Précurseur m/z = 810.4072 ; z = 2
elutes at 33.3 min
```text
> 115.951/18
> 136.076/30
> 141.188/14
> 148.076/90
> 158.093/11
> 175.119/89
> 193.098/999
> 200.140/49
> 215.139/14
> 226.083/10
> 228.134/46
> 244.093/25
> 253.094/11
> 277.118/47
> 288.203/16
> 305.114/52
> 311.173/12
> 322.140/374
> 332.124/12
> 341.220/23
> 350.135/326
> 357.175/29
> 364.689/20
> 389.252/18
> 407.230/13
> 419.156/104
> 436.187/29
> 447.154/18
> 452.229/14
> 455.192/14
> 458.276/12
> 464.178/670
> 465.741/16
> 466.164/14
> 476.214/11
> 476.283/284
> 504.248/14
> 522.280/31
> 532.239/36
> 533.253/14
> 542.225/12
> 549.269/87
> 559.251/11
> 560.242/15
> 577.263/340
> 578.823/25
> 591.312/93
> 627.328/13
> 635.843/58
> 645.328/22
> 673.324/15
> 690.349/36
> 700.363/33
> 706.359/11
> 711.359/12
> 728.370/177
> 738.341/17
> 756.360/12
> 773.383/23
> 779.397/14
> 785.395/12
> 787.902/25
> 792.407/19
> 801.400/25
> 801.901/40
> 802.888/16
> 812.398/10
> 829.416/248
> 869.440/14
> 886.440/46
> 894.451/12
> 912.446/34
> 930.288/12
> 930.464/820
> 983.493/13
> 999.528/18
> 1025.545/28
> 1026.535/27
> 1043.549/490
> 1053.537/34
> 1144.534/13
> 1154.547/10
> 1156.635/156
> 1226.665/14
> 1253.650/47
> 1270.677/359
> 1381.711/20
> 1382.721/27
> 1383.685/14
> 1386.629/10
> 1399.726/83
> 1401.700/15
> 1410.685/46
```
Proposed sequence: [Carbamidomethyl]-YENLITTHDSTIR, possible, 60%
Explained peaks: y1 +R 175.119 | y2 +I 288.203 | y3 +T 389.252 | y4 +S 476.283 | y5 +D 591.312 | y6 +H 728.370 | y6 2+ 364.689 | y7 +T 829.416 | y8 +T 930.464 | y8 2+ 465.741 | y9 +I 1043.549 | y9 2+ 522.280 | y10 +L 1156.635 | y10 2+ 578.823 | y11 +N 1270.677 | y11 2+ 635.843 | y12 +E 1399.726 | y12 2+ 700.363 | b2 +[Carbamidomethyl]-YE 350.135 | b3 +N 464.178 | b4 +L 577.263 | b5 +I 690.349 | b9 1144.534 | y1-NH3 158.093 | y4-H2O 458.276 | y7-NH3 812.398 | y9-H2O 1025.545 | y11-NH3 1253.650 | y11-NH3 2+ 627.328 | y12-H2O 1381.711 | b2-H2O 332.124 | b3-NH3 447.154 | b4-H2O 559.251 | b5-NH3 673.324 | b6-H2O 773.383 | a1 193.098 | a2 322.140 | a3 436.187 | a4 549.269 | precursor-H2O 2+ 801.400 | int NL-CO 200.140 | int IT 215.139 | int EN-H2O 226.083 | int NL 228.134 | int EN 244.093 | int HD 253.094 | int NLI 341.220 | int ENL 357.175 | int TTHD 455.192 | immonium Y 136.076 | precursor-H2O 2+ isotope 801.901 | y12-H2O isotope 1382.721

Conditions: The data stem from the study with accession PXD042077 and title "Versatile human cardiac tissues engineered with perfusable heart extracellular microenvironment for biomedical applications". The sample is from Sus scrofa domesticus. Experimental condition: material: decellularized heart extracellular matrix hydrogel. The proteins were cleaved with trypsin. Setup: Q Exactive HF, HCD.